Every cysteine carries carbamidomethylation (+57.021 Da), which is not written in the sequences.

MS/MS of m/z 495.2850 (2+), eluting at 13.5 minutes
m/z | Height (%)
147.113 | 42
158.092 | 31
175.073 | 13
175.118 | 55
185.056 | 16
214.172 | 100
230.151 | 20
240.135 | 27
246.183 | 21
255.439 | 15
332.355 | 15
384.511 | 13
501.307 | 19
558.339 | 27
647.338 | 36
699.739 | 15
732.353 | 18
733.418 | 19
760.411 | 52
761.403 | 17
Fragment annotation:
- 147.113: y1 +K
- 246.183: y2 +V
- 647.338: y6
- 230.151: b2 +TK
Proposed sequence: TKLGNTEVK (confidence 0.99)
Molecular formula: C42H76N12O15
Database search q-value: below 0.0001
Protein: DNA gyrase subunit B (gyrB, P9WG45)
Residues: 373-381
Observed mass: 988.555 Da
Order not fixed by the main ion series: T1-K2, G4-E7

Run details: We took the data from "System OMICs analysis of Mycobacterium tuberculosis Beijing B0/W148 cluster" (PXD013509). The sample was prepared from Mycobacterium tuberculosis. Experimental condition: material: cells; medium: Middlebrook 7H9 with OADC; extract: whole-cell lysate, in-gel trypsin digest. The proteins underwent trypsin digestion. Analysis was carried out on Q Exactive.